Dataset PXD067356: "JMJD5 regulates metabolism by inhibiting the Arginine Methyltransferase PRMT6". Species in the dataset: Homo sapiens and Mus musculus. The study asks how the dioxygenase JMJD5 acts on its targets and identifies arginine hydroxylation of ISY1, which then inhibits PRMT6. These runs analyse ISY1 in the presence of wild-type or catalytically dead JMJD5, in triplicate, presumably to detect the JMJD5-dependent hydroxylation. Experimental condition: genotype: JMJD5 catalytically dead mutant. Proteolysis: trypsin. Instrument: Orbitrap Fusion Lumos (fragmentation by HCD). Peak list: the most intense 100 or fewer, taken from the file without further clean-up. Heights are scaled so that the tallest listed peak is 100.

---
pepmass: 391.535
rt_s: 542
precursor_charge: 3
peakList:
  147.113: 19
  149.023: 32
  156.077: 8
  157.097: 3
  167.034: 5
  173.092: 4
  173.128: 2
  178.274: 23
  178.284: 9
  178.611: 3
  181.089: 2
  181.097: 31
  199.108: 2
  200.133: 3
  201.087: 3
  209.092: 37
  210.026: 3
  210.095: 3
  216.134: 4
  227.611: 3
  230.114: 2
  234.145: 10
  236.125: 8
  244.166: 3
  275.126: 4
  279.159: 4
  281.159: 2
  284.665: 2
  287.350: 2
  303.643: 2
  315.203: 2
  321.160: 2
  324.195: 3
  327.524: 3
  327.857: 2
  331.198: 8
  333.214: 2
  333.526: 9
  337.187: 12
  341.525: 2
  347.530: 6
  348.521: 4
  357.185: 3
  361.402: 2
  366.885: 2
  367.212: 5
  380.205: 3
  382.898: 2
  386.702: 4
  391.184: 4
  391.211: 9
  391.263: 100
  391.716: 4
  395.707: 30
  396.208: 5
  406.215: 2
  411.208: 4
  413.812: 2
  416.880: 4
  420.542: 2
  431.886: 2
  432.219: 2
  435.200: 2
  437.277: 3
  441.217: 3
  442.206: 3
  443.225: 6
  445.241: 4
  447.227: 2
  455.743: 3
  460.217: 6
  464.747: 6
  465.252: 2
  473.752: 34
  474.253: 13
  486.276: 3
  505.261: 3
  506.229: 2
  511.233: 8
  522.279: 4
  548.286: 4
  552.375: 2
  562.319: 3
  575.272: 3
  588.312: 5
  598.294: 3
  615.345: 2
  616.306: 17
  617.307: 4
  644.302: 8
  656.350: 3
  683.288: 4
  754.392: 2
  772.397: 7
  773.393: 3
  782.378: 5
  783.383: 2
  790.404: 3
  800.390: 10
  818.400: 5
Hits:
1. EPGVERSSPSK [confident, 99%]
PTMs: none | Chemical formula: C48H81N15O19 | Calculated monoisotopic mass: 1171.5833 Da | Explained intensity: 31% | Bonds covered: 8 of 10 | Protein match: Breast cancer type 1 susceptibility protein (BRCA1, P38398) | Precursor neutral mass: 1171.583 Da
Fragment assignments: 147.113: y1 | 157.097: y3-H2O++ | 199.108: a2 | 209.092: b2-H2O | 210.095: b2-H2O iso1 | 216.134: y2-H2O | 234.145: y2 | 331.198: y3 | 348.521: y10+++ | 386.702: y7-H2O++ | 395.707: y7++ | 396.208: y7++ iso1 | 445.241: y8++ | 460.217: ERSS internal | 464.747: y9-H2O++ | 465.252: y9-H2O++ iso1 | 473.752: y9++ | 474.253: y9++ iso1 | 505.261: y5 | 522.279: y10++ | 772.397: y7-H2O | 790.404: y7